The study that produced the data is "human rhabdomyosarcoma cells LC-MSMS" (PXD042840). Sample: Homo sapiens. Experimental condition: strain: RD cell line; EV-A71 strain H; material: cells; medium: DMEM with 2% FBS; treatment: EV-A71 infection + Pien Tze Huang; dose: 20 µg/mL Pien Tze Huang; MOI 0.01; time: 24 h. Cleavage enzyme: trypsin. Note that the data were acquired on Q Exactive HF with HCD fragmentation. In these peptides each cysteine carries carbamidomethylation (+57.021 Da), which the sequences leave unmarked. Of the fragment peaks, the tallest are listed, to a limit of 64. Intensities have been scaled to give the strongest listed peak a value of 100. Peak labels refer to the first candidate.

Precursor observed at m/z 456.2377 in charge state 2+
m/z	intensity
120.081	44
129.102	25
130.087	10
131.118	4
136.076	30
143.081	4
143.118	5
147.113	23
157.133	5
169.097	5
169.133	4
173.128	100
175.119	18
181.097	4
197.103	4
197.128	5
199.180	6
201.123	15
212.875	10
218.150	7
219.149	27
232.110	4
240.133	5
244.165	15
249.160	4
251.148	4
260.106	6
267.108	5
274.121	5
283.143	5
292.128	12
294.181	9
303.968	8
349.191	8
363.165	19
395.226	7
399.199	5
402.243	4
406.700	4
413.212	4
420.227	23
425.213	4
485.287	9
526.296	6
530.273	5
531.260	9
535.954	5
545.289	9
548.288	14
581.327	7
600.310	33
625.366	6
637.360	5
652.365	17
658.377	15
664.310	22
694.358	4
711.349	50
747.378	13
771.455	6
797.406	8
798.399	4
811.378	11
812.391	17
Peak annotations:
ion	m/z
y1+	147.113
y2+	294.181
y3+	395.226
y5+	581.327
y6+	652.365
y7+	812.391
y7++	406.700
b2+	260.106
y1-H2O+	129.102
y1-NH3+	130.087
a2+	232.110
imm(F)	120.081
Call: VCASVTFK
Confidence in the match: 0.99
Modifications: only the fixed ones | Chemical formula: C40H66N10O12S | Calculated monoisotopic mass: 910.4582 Da | Precursor error: +2.9 ppm | Explained intensity: 22% | Bond coverage: 6 of 7 | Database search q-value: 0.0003 | Neutral mass: 910.461 Da